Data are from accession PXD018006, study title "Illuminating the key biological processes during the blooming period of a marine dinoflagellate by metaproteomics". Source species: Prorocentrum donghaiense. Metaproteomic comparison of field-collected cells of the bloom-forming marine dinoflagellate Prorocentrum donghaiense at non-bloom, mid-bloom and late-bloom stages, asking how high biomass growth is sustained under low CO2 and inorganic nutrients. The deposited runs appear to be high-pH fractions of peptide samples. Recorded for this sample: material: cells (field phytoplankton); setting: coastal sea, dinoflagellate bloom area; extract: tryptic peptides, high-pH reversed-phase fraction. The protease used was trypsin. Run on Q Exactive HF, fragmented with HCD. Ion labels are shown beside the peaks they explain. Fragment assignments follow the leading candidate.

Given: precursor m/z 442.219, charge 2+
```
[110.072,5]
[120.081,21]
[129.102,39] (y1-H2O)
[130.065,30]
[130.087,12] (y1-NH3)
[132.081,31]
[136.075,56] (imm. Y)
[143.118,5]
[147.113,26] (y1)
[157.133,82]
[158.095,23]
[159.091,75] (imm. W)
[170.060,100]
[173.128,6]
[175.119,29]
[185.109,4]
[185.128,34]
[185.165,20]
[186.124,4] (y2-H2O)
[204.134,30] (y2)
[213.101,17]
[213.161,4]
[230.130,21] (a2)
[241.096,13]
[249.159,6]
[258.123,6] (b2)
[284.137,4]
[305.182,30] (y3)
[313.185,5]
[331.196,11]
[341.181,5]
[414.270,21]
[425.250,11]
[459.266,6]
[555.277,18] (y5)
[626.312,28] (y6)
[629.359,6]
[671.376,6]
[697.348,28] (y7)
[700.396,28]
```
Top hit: WAASYTGK
Certainty: confident
PTMs: none | Elemental formula: C41H58N10O12 | Theoretical neutral mass: 882.4236 Da | Bond coverage: 6 of 7 | From protein: Uncharacterized protein (PCOR1329_LOCUS68227, A0ABN9WPG0) | Location: 309-316 | Neutral mass: 882.423 Da | Residues whose order the peaks leave open: S4-Y5